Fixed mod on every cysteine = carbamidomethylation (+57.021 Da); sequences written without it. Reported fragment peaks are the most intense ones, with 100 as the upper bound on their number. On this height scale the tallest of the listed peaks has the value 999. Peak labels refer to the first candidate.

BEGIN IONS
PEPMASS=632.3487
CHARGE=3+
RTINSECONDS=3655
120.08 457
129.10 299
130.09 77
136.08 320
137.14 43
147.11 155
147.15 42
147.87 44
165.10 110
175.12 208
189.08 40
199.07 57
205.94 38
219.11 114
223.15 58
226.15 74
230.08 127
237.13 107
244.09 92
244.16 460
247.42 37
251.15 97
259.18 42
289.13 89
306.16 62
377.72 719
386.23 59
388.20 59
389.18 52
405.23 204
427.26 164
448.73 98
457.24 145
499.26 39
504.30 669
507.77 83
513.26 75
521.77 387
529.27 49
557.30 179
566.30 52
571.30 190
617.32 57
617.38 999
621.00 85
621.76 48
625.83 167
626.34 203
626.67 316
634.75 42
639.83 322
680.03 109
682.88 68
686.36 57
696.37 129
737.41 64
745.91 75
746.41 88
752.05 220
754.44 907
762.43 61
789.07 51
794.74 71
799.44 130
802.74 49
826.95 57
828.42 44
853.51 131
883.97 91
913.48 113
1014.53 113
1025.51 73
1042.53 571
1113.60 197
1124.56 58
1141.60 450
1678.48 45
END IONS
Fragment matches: y1 +R 175.12; y2 +M 306.16; y3 +V 405.23; y4 +V 504.30; y5 +L 617.38; y6 +H 754.44; y6++ 377.72; y7 +V 853.51; y7++ 427.26; y13++ 762.43; y14++ +E 826.95; y15++ +N 883.97; b6 686.36; b7 +L 799.44; b8 +N 913.48; b8++ 457.24; b9 +E 1042.53; b9++ 521.77; b10 +V 1141.60; b10++ 571.30; b11++ +H 639.83; b12++ +L 696.37; b13++ +V 745.91; y2-NH3 289.13; y3-NH3 388.20; y6-NH3 737.41; b8-NH3++ 448.73; b9-NH3 1025.51; b9-NH3++ 513.26; b10-NH3 1124.56; a9 1014.53; a10 1113.60; precursor-H2O+++ 626.34; precursor-NH3+++ 626.67; internal-HL-CO 223.15; internal-VH 237.13; internal-NE 244.09; internal-HL 251.15; b13++ isotope 746.41
Putative peptide: KNERSALNEVHLVVMR [0.99]
Modified residues: none
Formula: C80H139N27O24S
Error: +1.9 ppm
Share of listed intensity explained: 68%
Precursor neutral mass: 1894.024 Da
Order not fixed by the main ion series: R4-A6

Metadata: Cleaved with trypsin. Spectra from Orbitrap Exploris 480, fragmentation method HCD.